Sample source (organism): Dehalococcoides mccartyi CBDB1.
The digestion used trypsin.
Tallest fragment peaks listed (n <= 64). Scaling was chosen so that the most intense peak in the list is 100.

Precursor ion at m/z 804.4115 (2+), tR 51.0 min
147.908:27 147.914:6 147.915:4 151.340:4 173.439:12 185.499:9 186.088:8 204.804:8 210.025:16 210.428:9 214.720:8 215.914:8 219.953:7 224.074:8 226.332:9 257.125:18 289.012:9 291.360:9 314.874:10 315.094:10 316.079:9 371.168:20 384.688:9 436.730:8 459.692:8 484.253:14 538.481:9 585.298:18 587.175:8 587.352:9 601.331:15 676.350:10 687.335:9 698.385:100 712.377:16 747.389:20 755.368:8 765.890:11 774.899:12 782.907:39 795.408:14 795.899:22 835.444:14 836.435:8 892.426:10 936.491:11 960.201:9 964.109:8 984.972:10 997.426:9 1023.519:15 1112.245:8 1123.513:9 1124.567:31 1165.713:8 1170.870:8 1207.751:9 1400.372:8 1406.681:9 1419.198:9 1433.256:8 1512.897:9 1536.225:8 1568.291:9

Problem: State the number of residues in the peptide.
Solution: Residue count: 15.

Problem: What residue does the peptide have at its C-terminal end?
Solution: R (arginine).

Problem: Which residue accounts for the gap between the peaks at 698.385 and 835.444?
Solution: Taking the difference yields 137.059, in agreement with histidine (H), residue mass 137.059.

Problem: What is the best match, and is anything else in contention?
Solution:
  [Carbamyl]-AAANLTSTHPPISER	90%

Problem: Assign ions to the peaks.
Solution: {"186.09": "b2", "257.13": "b3", "371.17": "b4", "484.25": "b5", "585.30": "b6", "601.33": "y5", "676.35": "y12 2+", "698.39": "y6", "747.39": "y14 2+", "755.37": "b8-H2O", "795.41": "p-H2O 2+", "795.90": "p-NH3 2+", "835.44": "y7", "892.43": "b9-H2O", "936.49": "y8", "1023.52": "y9", "1124.57": "y10"}

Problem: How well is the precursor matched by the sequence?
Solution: The error is +1.3 ppm relative to the theoretical m/z of 804.4104.